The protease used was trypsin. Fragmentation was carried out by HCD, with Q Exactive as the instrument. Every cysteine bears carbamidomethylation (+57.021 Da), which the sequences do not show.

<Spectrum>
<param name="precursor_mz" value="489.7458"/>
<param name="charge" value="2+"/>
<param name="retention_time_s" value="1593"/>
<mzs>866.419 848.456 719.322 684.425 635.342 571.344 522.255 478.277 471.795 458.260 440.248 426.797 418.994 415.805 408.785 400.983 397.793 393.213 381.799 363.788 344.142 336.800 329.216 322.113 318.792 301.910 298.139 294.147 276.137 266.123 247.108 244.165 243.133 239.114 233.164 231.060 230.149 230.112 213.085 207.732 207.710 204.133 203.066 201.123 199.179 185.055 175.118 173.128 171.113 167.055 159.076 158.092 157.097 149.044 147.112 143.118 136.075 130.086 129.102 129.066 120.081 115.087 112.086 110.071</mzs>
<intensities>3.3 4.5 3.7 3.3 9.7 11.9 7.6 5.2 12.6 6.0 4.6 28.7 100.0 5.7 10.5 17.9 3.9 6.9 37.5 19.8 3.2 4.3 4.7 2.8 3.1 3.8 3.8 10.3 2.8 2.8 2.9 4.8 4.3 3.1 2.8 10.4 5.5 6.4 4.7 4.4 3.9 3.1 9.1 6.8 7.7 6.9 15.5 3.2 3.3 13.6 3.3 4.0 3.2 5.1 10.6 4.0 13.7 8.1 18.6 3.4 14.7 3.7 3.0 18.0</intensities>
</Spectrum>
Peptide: DDIIEVM[Oxidation]K
How sure: 90%
Modifications: oxidation on M7
Error: +3.2 ppm
Matched intensity: 22%
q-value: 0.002
Observed mass: 977.477 Da
Residues whose order the peaks leave open: none
Marked peaks: 129.102 is y1-18; 571.344 is y5-64; 147.112 is y1; 231.060 is b2; 294.147 is y2; 635.342 is y5; 203.066 is a2; 130.086 is y1-17; 522.255 is y4; 393.213 is y3; 458.260 is y4-64; 230.149 is y2-64; 329.216 is y3-64; 684.425 is y6-64; 344.142 is b3; 276.137 is y2-18